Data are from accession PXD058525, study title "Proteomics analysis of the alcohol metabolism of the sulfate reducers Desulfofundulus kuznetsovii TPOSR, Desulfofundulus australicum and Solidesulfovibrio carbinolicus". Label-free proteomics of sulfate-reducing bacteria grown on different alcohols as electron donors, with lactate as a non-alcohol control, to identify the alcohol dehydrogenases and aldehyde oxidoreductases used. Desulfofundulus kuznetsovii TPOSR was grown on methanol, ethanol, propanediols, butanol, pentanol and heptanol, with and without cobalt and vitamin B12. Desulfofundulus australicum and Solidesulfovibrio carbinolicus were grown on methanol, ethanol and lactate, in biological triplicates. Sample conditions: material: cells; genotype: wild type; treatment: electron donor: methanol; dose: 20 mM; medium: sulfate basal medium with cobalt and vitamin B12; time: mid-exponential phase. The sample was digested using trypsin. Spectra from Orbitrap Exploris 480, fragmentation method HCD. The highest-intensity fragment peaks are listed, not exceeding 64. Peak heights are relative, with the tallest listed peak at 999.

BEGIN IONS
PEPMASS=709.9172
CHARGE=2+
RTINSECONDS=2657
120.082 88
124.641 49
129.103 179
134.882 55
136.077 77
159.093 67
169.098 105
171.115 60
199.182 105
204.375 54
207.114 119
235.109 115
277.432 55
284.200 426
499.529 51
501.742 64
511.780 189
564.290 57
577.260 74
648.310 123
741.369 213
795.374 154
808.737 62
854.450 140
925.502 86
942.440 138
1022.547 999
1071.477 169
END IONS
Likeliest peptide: LGLLPALGGAYFAR [90%]
Mods: none
Chemical formula: C68H107N17O16
Mass error: +8.2 ppm
Bonds covered: 6 of 13
Protein: Phosphoribosylformylglycinamidine synthase (C3Y92_11965, A0A4P6HRH7)
Stretches of unproven order: L1-G2, G8-R14
Identified fragments: 741.369 y7, 854.450 y8, 925.502 y9, 1022.547 y10, 511.780 y10^2, 171.115 b2, 284.200 b3, 169.098 int. PA, 207.114 int. AY-CO, 235.109 int. AY, 120.082 imm(F), 136.077 imm(Y)